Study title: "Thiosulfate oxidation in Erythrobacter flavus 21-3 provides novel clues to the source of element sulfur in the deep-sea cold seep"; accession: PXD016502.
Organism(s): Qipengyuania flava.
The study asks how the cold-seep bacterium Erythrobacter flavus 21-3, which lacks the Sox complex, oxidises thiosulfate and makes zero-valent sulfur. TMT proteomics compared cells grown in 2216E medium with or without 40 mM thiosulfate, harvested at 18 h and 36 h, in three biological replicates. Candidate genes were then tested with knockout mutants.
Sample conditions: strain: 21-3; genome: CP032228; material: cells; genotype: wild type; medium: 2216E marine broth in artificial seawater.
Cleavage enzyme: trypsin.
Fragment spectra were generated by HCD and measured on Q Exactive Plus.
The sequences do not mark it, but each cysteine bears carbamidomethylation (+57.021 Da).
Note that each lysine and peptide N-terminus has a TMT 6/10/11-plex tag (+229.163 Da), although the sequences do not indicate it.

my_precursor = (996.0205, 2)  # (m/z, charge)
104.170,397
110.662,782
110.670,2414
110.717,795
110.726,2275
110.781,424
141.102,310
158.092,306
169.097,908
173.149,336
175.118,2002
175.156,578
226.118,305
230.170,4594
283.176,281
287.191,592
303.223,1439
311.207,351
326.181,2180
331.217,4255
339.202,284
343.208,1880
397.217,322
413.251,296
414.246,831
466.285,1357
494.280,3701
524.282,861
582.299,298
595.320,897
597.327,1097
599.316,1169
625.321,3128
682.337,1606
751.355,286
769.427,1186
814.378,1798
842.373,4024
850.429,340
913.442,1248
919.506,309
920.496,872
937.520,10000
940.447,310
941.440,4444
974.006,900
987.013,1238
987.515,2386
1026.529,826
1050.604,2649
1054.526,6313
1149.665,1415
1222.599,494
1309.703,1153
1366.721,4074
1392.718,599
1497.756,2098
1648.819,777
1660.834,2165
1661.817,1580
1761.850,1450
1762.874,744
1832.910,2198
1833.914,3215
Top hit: TYMGCVLPAGLGQAPAR
Posterior probability: 99%
Close rivals: none in contention
Chemical formula: C84[13C]4H144N23[15N]O24S2; Monoisotopic mass: 1990.0331 Da; Precursor mass error: -3.4 ppm; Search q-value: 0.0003
Ion assignments:
mz,ion
141.102,int. PA-CO
158.092,y1-NH3
169.097,int. PA
175.118,y1
226.118,int. PAG
230.170,whole tag
303.223,a1
326.181,y3-NH3
331.217,b1
339.202,int. LPAG
343.208,y3
397.217,y4-NH3
414.246,y4
466.285,a2
494.280,b2
524.282,int. PAGLGQ
582.299,y6-NH3
597.327,a3
625.321,b3
682.337,b4
769.427,y8
814.378,a5
842.373,b5
913.442,a6
920.496,y10-NH3
937.520,y10
941.440,b6
987.013,prec-H2O(2+)
987.515,prec-NH3(2+)
1026.529,a7
1050.604,y11
1054.526,b7
1149.665,y12
1309.703,y13
1366.721,y14
1392.718,b11
1497.756,y15
1648.819,b14
1660.834,y16